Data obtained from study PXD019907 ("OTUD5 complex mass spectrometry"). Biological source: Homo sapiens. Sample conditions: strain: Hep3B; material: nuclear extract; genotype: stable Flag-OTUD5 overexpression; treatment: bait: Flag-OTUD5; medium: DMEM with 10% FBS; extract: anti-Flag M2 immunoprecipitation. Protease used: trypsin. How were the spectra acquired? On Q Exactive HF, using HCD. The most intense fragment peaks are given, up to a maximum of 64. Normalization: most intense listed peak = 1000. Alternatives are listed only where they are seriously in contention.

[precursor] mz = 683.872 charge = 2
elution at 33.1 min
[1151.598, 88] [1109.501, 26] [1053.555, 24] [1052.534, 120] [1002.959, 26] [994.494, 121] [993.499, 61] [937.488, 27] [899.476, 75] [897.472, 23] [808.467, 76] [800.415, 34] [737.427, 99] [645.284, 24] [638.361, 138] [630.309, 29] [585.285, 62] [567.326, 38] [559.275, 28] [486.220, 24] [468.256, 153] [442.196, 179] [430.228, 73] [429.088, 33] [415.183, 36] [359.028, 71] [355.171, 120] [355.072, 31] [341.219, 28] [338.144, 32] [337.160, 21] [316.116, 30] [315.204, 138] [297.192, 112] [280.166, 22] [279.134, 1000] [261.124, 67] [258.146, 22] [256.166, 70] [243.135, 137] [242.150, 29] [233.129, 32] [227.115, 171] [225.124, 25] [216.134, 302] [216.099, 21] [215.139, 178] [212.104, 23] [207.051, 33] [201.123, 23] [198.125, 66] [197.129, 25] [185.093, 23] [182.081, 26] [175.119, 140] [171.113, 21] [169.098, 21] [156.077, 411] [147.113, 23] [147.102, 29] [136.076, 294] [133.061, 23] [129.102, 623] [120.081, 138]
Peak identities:
- y1 +H, 156.077
- y2 +A, 227.115
- y3 +Q, 355.171
- y4 +L, 468.256
- y5 +V, 567.326
- y6 +A, 638.361
- y7 +V, 737.427
- y8 +A, 808.467
- y10 +DE, 1052.534
- y11 +V, 1151.598
- b2 +SK, 216.134
- b3 +V, 315.204
- b4 +D, 430.228
- b5 +E, 559.275
- b6 +A, 630.309
- b8 +VA, 800.415
- b9 +V, 899.476
- y3-H2O, 337.160
- y3-NH3, 338.144
- b2-H2O, 198.125
- b3-H2O, 297.192
- internal AVA, 242.150
- internal DEA, 316.116
- internal VLQ, 341.219
- internal VDEA, 415.183
Best hit: SKVDEAVAVLQAH (high, 99%)
Elemental formula: C59H99N17O20
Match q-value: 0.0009
Observed mass: 1365.729 Da
Peptide ends: one end was not made by the enzyme